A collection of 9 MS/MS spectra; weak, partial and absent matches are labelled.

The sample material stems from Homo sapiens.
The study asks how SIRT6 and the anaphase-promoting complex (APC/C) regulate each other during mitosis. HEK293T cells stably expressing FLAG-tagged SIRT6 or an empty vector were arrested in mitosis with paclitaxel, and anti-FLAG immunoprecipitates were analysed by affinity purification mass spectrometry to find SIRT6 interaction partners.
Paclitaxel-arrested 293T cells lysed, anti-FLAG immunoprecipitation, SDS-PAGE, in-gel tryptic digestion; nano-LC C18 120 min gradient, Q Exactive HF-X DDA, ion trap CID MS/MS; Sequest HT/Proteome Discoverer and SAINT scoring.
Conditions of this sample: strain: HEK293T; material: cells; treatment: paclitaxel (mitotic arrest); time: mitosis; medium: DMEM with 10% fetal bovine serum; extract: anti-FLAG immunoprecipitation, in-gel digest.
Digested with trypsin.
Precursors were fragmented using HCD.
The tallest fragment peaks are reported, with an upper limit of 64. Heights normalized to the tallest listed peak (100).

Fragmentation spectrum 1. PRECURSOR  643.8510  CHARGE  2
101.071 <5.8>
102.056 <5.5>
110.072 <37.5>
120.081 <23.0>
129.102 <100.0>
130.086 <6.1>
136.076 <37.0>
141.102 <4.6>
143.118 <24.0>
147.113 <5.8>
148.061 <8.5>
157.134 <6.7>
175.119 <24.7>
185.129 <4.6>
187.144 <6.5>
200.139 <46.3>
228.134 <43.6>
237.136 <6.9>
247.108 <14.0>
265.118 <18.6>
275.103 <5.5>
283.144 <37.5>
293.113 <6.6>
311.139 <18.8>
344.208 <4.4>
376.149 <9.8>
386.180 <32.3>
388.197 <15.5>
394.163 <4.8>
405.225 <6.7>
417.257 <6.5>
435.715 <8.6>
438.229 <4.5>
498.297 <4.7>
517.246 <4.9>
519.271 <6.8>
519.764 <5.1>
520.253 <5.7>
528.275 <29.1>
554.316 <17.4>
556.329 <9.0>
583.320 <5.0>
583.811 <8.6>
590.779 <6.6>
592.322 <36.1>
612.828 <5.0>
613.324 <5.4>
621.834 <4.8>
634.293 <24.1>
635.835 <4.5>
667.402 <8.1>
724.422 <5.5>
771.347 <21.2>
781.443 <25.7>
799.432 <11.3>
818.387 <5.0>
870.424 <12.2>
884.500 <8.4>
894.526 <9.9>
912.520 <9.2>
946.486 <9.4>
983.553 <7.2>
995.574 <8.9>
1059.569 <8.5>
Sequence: (cam)-VAIKDKQEGIE
Estimated probability: 0.30
Alternatives: none in contention
Fragment matches: 101.07 (imm(Q)), 102.06 (imm(E)), 129.10 (a1), 148.06 (y1), 200.14 (a2), 228.13 (b2), 818.39 (y7), 946.49 (y8), 1059.57 (y9)

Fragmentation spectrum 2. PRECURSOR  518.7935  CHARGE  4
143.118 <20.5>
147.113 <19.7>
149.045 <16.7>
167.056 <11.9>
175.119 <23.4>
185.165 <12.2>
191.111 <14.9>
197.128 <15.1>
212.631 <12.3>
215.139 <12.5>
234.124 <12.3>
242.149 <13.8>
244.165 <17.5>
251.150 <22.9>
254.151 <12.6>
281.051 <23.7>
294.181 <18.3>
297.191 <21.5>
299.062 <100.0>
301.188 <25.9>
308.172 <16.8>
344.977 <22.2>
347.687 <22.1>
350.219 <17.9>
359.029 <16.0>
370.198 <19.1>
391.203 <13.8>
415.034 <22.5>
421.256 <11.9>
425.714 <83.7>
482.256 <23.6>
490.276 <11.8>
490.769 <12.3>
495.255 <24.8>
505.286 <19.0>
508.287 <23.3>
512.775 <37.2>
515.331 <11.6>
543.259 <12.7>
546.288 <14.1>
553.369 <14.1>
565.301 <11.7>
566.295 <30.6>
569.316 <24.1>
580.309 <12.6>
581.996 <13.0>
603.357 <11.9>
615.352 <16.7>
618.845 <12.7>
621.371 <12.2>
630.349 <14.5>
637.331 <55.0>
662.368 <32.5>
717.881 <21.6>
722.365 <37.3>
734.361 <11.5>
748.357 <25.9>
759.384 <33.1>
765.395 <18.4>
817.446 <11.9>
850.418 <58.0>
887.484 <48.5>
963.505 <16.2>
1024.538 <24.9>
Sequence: unidentified

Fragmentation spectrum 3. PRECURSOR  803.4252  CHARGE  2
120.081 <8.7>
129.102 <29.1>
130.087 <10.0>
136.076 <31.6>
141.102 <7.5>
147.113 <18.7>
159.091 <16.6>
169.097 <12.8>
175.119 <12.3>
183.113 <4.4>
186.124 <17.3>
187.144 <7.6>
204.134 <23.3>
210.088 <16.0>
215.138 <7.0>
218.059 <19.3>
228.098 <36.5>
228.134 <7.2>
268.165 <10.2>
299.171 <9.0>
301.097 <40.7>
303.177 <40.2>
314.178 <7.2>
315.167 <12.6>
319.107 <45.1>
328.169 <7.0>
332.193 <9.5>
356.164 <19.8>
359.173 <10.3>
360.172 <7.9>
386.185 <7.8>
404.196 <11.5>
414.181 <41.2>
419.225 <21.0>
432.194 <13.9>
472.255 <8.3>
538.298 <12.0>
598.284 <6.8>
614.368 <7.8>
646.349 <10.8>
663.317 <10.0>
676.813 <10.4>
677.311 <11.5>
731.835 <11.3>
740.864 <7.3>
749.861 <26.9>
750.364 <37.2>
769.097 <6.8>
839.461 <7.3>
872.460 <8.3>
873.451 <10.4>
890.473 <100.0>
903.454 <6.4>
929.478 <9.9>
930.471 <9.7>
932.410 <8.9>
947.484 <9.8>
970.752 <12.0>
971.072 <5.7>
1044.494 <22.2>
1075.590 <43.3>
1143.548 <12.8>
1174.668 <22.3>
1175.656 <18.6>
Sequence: GC(cam)TIVK(cam)PFNLSQGK
Estimated probability: 0.75
Alternatives: none in contention
Fragment matches: 120.08 (imm(F)), 129.10 (y1-18), 130.09 (y1-17), 147.11 (y1), 186.12 (y2-18), 187.14 (int. TI-28), 204.13 (y2), 215.14 (int. TI), 218.06 (b2), 228.13 (int. NL), 301.10 (b3-18), 315.17 (y3-17), 319.11 (b3), 332.19 (y3), 359.17 (int. PFN), 404.20 (a4), 414.18 (b4-18), 419.23 (y4), 432.19 (b4), 472.26 (int. PFNL), 538.30 (y9^2), 646.35 (y6), 872.46 (y8-18), 873.45 (y8-17), 890.47 (y8), 1075.59 (y9), 1174.67 (y10)

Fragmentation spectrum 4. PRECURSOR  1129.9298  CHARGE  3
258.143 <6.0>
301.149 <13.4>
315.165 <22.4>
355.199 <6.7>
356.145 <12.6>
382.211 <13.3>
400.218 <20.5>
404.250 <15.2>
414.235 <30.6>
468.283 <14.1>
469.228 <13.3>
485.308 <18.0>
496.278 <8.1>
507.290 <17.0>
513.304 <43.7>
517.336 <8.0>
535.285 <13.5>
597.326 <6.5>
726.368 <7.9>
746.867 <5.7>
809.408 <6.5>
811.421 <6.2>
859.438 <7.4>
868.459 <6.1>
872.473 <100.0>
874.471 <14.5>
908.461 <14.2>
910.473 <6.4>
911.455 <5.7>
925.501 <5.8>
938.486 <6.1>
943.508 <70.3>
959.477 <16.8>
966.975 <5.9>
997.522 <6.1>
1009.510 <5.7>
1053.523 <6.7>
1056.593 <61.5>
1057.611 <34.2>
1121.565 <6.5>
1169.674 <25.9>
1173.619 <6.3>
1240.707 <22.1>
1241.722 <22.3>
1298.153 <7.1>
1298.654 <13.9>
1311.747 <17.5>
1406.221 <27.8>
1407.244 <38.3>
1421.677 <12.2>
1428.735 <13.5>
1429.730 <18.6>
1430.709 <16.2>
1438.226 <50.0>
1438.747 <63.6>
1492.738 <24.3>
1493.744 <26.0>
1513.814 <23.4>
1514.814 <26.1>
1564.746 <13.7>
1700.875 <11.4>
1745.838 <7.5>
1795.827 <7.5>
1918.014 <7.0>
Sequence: VVSNLPAITM(ox)EEVAPVSVSDAALLAPEEIKEK plus a sodium ion in place of a proton (+21.982 Da), site not determined
Estimated probability: 0.40
Alternatives: none in contention
Fragment matches: 258.14 (y2-18), 301.15 (int. VSN), 315.17 (int. SNL), 355.20 (int. APVS), 356.15 (int. PEE), 382.21 (b4-18), 400.22 (b4), 404.25 (y3), 414.24 (int. VSNL), 469.23 (int. PEEI), 485.31 (a5), 496.28 (b5-17), 513.30 (b5), 517.34 (y4), 597.33 (int. PEEIK), 726.37 (int. PEEIKE), 872.47 (y7), 925.50 (y8-18), 943.51 (y8), 1056.59 (y9), 1169.67 (y10), 1173.62 (y22^2), 1240.71 (y11), 1311.75 (y12), 1421.68 (b13), 1428.74 (b14-64), 1429.73 (y27-17^2), 1438.23 (y27^2), 1492.74 (b14), 1493.74 (b14+i), 1513.81 (y14), 1514.81 (y14+i)

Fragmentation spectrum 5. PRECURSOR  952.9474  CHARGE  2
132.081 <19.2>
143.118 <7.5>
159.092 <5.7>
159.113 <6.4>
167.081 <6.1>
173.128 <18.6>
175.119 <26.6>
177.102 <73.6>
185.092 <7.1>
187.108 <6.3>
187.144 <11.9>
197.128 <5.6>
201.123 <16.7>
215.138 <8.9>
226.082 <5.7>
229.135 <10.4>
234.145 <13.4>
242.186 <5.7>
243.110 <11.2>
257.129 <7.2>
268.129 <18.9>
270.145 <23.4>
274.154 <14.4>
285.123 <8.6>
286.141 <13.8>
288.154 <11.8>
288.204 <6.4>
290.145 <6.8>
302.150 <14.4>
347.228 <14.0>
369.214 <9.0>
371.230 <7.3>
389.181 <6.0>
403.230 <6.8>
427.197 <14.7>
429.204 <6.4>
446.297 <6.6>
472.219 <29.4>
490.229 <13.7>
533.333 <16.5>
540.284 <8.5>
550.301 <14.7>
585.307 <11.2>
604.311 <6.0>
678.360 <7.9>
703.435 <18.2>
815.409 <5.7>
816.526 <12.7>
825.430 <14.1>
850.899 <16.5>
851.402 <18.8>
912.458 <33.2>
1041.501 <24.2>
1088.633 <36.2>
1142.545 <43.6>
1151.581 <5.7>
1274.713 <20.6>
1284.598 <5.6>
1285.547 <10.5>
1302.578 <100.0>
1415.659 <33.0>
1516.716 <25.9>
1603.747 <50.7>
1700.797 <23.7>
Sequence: (cam)-FPSTIC(cam)TESFQFLDR
Estimated probability: 0.75
Alternatives: none in contention
Fragment matches: 167.08 (int. PS-18), 175.12 (y1), 177.10 (a1), 185.09 (int. PS), 187.14 (int. TI-28), 197.13 (int. TI-18), 215.14 (int. TI), 268.13 (int. PST-18), 274.15 (a2), 286.14 (int. PST), 290.15 (y2), 302.15 (b2), 389.18 (b3), 403.23 (y3), 472.22 (b4-18), 490.23 (b4), 550.30 (y4), 585.31 (b5-18), 678.36 (y5), 825.43 (y6), 850.90 (y14^2), 851.40 (y14^2+i), 912.46 (y7), 1041.50 (y8), 1142.55 (y9), 1285.55 (y10-17), 1302.58 (y10), 1415.66 (y11), 1516.72 (y12), 1603.75 (y13), 1700.80 (y14)

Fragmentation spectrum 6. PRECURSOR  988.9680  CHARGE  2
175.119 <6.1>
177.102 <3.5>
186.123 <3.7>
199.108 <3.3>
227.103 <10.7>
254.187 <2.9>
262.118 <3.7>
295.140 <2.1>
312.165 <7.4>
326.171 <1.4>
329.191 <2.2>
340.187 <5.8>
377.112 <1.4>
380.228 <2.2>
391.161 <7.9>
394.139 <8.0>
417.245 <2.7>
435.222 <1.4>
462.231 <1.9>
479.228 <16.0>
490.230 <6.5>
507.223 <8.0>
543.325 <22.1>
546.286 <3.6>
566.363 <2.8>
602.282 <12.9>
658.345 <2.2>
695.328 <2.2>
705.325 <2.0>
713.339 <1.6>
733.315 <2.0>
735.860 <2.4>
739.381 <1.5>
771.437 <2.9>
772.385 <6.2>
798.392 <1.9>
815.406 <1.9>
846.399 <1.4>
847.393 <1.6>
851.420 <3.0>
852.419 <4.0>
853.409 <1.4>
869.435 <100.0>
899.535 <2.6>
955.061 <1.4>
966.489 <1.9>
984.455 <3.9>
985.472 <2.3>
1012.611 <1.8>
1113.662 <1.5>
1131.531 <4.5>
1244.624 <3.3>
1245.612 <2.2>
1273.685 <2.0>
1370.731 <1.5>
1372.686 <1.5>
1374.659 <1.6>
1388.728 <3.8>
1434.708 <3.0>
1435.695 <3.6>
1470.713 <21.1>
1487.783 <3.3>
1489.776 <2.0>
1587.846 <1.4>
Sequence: GKC(triox)GLPEIFDPPEELER
Estimated probability: 0.85
Alternatives: none in contention
Matched intensity: 66%
Bonds covered: 11 of 16
Fragment matches: 175.12 (y1), 186.12 (b2), 199.11 (int. PE-28), 227.10 (int. PE), 340.19 (int. LPE), 377.11 (b4-17), 394.14 (b4), 417.25 (y3), 479.23 (a5), 507.22 (b5), 546.29 (y4), 602.28 (int. PEIFD), 695.33 (int. PPEELE), 705.33 (a7), 733.32 (b7), 735.86 (y12^2), 772.39 (y6), 846.40 (b8), 851.42 (y7-18), 852.42 (y7-17), 869.44 (y7), 984.46 (y8), 1131.53 (y9), 1244.62 (y10), 1470.71 (y12)

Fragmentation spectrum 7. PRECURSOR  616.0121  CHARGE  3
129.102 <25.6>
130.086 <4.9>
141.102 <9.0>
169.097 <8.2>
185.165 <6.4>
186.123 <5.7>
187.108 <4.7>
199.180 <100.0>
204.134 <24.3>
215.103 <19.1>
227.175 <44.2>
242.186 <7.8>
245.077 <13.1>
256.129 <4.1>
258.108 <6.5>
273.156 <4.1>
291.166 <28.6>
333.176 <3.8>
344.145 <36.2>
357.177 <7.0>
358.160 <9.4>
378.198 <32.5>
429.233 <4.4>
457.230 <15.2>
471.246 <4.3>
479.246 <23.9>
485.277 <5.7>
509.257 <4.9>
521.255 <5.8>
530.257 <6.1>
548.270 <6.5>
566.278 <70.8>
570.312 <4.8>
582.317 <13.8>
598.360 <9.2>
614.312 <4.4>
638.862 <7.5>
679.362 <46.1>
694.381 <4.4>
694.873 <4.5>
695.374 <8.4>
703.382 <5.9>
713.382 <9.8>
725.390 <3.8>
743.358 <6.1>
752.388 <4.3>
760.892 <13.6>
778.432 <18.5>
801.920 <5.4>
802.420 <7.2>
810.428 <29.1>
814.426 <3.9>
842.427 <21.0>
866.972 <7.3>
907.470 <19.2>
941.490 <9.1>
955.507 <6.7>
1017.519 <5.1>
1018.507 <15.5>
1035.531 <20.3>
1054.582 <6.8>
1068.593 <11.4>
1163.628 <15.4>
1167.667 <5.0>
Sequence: no peptide assigned

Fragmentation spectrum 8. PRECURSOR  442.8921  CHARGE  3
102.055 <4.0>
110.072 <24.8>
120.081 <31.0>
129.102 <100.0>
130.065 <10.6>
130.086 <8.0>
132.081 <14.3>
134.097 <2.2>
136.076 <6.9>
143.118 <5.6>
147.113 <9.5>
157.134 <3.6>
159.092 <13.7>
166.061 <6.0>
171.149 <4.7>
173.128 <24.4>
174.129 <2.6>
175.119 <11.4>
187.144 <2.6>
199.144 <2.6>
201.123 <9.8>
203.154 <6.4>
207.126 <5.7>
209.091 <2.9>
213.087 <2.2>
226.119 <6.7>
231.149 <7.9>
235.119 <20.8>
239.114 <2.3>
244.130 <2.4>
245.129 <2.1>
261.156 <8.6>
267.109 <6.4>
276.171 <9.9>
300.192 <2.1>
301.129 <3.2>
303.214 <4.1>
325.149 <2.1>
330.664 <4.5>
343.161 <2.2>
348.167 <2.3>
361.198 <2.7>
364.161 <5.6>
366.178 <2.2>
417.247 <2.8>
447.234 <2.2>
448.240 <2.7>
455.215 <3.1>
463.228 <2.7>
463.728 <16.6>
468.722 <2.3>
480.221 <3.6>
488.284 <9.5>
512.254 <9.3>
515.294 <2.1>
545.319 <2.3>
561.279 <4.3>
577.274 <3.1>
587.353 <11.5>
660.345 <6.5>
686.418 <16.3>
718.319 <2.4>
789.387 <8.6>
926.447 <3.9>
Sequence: (cam)-VFPHEVNWNK
Estimated probability: 0.70
Alternatives: none in contention
Fragment matches: 102.06 (imm(E)), 110.07 (imm(H)), 120.08 (imm(F)), 129.10 (a1), 130.09 (y1-17), 147.11 (y1), 159.09 (imm(W)), 207.13 (int. PH-28), 235.12 (int. PH), 239.11 (int. HE-28), 244.13 (y2-17), 245.13 (int. FP), 261.16 (y2), 267.11 (int. HE), 276.17 (a2), 301.13 (int. NW), 325.15 (int. EVN-18), 343.16 (int. EVN), 348.17 (int. HEV-18), 364.16 (int. PHE), 366.18 (int. HEV), 447.23 (y3), 455.22 (y7-17^2), 463.23 (int. PHEV), 463.73 (y7^2), 480.22 (int. HEVN), 512.25 (y8^2), 561.28 (y4), 577.27 (y9-17^2), 660.35 (y5), 789.39 (y6), 926.45 (y7)

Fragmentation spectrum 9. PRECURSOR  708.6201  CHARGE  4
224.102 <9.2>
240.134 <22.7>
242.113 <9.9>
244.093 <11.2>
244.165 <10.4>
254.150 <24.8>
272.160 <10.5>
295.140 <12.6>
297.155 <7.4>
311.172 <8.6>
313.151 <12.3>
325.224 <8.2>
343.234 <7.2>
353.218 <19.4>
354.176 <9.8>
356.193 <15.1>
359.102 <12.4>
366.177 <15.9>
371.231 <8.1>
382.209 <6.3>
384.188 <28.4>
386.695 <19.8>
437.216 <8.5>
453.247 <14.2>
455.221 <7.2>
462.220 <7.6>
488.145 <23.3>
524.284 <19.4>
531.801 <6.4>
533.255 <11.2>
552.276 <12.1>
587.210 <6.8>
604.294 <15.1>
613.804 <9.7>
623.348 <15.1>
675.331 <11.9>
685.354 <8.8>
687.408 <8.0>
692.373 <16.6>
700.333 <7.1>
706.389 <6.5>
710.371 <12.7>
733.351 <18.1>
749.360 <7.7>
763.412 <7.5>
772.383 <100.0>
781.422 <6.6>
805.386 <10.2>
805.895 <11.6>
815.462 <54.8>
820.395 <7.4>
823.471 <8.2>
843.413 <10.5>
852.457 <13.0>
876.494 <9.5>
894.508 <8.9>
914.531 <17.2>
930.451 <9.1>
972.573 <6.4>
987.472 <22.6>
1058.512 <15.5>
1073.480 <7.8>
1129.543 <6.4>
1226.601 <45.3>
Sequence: LASVPAGGAVAVSAAPGSAAPAAGSAPAAAE(cam)EK
Estimated probability: 0.35
Alternatives: LASVPAGGAVAVSAAPGSAAPAAGSAPAAAEE(cam)K [0.30]; LASVPAGGAVAVSAAPGSAAPAAGSAPAAAEEK(cam) [0.05]
Fragment matches (first sequence): 224.10 (int. PGS-18), 240.13 (int. AAP), 242.11 (int. PGS), 244.17 (a3), 254.15 (b3-18), 272.16 (b3), 297.16 (int. AAPG), 311.17 (int. AAPA), 313.15 (int. APGS), 343.23 (a4), 353.22 (b4-18), 354.18 (int. PAGGA), 371.23 (b4), 384.19 (int. PGSAA), 386.70 (y7^2), 453.25 (int. PAGGAV), 455.22 (int. PAAGSA), 462.22 (y3), 533.26 (y4), 604.29 (y5), 613.80 (y13^2), 675.33 (y6), 706.39 (b9-18), 772.38 (y7), 805.39 (y18^2), 805.90 (y18^2+i), 823.47 (b10), 843.41 (y8), 876.49 (b11-18), 894.51 (b11), 930.45 (y9), 987.47 (y10), 1058.51 (y11), 1129.54 (y12), 1226.60 (y13)